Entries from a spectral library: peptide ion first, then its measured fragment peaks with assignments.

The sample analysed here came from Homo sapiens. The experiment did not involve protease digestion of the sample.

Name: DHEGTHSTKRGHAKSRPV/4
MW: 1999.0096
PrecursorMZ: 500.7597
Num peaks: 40
208.071 11
214.918 14
215.139 17 y2
225.098 32 a2
232.928 53
235.083 16 b2-18
236.066 23
250.938 23
253.093 100 b2
316.134 11
325.137 22
362.886 17
382.134 20 b3
418.187 26
458.271 21 y4
467.751 18
472.000 20 y17^4+
472.253 18 y17^4+ M+1
481.942 13
487.612 14 y13^3+
492.001 11
492.255 13
496.258 16 precursor-18^4+
496.510 13 precursor-17^4+
522.196 12 b5-18
540.306 10 y15^3+
540.633 11
568.348 14 y10^2+
571.309 11
571.641 20
577.310 29
583.314 20 y16^3+
586.373 16 y5
612.851 13
618.865 31 y11^2+
653.383 10 y12-18^2+
653.876 13 y12-17^2+
654.375 20 y12-17^2+ M+1
657.407 11 y6
662.383 85 y12^2+
Estimated confidence: 99%

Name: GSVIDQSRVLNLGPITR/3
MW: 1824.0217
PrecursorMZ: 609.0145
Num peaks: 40
129.102 22
133.086 25
145.060 8 b2
155.081 8 int. GP
159.113 7
171.076 7
175.119 23 y1
177.113 7
183.149 8
185.165 17
189.087 6
198.124 9
226.119 65 b3-18
229.118 13 int. ID
244.093 7 int. DQ
244.129 23 b3
259.140 10 y2-17
276.167 7 y2
309.279 10
355.070 11
486.304 23 y4
526.302 6 y5-17
543.325 41 y5
600.312 7
613.374 16 y11^2+
656.407 17 y6
668.396 7 y12-18^2+
668.892 19 y12-17^2+
677.401 72 y12^2+
699.375 7
726.406 12 y13-17^2+
734.915 100 y13^2+
770.451 27 y7
782.948 8 y14-17^2+
791.457 78 y14^2+
840.991 10 y15^2+
843.433 7 b8
883.537 15 y8
926.507 8
982.607 9 y9
Estimated confidence: 99%